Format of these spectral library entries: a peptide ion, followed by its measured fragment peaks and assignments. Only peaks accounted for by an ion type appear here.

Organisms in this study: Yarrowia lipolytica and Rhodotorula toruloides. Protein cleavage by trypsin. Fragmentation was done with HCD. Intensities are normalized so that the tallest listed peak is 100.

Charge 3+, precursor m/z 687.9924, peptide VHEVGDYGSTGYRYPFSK
110.070 10 immonium H
129.101 5 y1-H2O+
130.085 3 y1-NH3+
136.075 5 immonium Y
147.112 5 y1+
209.138 9 a2+
216.133 3 y2-H2O+
234.143 10 y2+
237.133 52 b2+
239.112 2 int(HE-CO)
267.108 7 int(HE)
348.165 3 b3-H2O+
366.176 28 b3+
465.244 5 b4+
478.265 6 y4+
559.786 2 y9++
603.299 2 y10++
631.811 4 y11++
637.292 5 b6+
641.324 2 y5+
654.969 83 y17+++
681.990 8 p-H2O+++
704.337 2 y12-H2O++
711.325 2 b13++
713.342 24 y12++
770.857 4 y13++
790.360 2 y14-H2O++
792.855 4 b14++
797.428 3 y6+
799.366 38 y14++
839.894 3 y15-H2O++
848.900 49 y15++
857.382 2 b8+
904.415 22 y16-H2O++
913.420 100 y16++
958.431 4 b17++
960.488 3 y7+
981.950 3 y17++
1017.512 8 y8+
1118.557 6 y9+
1205.591 5 y10+
1262.611 8 y11+
1425.677 4 y12+
1597.725 3 y14+
Confidence: firm, 99%

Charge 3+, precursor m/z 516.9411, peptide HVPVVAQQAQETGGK
110.070 8 immonium H
129.101 11 y1-H2O+
147.112 7 y1+
169.132 5 int(VP-CO)
197.128 7 int(VP)
200.102 32 int(AQ)
204.132 7 y2+
209.138 20 a2+
237.133 71 b2+
257.121 8 int(QQ)
261.154 14 y3+
266.666 7 b5++
296.196 6 int(VPV)
302.183 35 b6++
328.158 5 int(AQQ)
362.202 23 y4+
366.212 9 b7++
367.233 13 int(PVVA)
400.697 11 y8-H2O++
430.244 12 b8++
433.254 53 b4+
456.217 7 int(QQAQ)
464.727 17 y9-H2O++
491.245 19 y5+
495.290 10 int(PVVAQ)
500.743 6 y10-NH3++
532.323 100 b5+
602.276 14 y6-NH3+
603.360 38 b6+
619.304 35 y6+
656.850 6 y13++
690.339 89 y7+
731.417 23 b7+
800.395 9 y8-H2O+
801.373 30 y8-NH3+
818.397 52 y8+
929.435 24 y9-NH3+
946.445 13 y9+
1017.498 11 y10+
Confidence: firm, 99%

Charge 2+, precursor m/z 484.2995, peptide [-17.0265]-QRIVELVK
129.101 26 y1-H2O+
130.086 30 y1-NH3+
147.112 62 y1+
185.165 2 int(IV-CO)
213.160 2 int(IV)
228.171 3 y2-H2O+
246.181 17 y2+
268.140 10 b2+
305.171 5 b5++
359.264 11 y3+
361.713 4 b6++
364.198 4 b3-NH3+
463.264 2 b4-NH3+
480.294 6 b4+
488.304 6 y4+
581.339 2 a5+
587.373 4 y5+
592.303 2 b5-NH3+
609.335 65 b5+
694.425 10 a6+
700.461 9 y6+
722.419 100 b6+
793.492 28 a7+
821.486 96 b7+
Confidence: firm, 99%

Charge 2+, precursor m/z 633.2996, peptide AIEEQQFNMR
157.132 78 a2+
175.118 12 y1+
185.127 35 b2+
241.081 8 int(EE-H2O)
243.132 5 int(IE)
259.091 9 int(EE)
306.158 11 y2+
314.170 26 b3+
420.201 17 y3+
532.227 4 y8-H2O++
541.243 4 y8++
567.270 41 y4+
678.301 5 y5-NH3+
695.328 42 y5+
806.353 8 y6-NH3+
823.385 41 y6+
934.418 5 y7-H2O+
935.408 5 y7-NH3+
952.428 56 y7+
1063.462 10 y8-H2O+
1081.470 100 y8+
Confidence: firm, 99%

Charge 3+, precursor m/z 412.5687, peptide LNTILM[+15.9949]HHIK
110.071 29 immonium H
129.102 30 y1-H2O+
130.086 17 y1-NH3+
147.112 53 y1+
187.143 80 int(TI-CO)
188.102 20 int(NT-CO)
198.088 14 int(NT-H2O)
211.106 26 b2-NH3+
215.139 17 int(TI)
216.098 29 int(NT)
228.133 33 b2+
260.197 31 y2+
311.170 13 b3-H2O+
329.182 13 b3+
365.722 28 y6-CH4SO++
397.250 30 y3+
397.720 52 y6++
454.262 49 y7++
472.788 20 y8-CH4SO++
504.787 54 y8++
529.808 21 y9-CH4SO++
534.313 32 y4+
553.294 67 y9-NH3++
561.807 51 y9++
617.353 22 y5-CH4SO+
681.349 40 y5+
730.432 60 y6-CH4SO+
794.432 100 y6+
907.522 22 y7+
Confidence: firm, 99%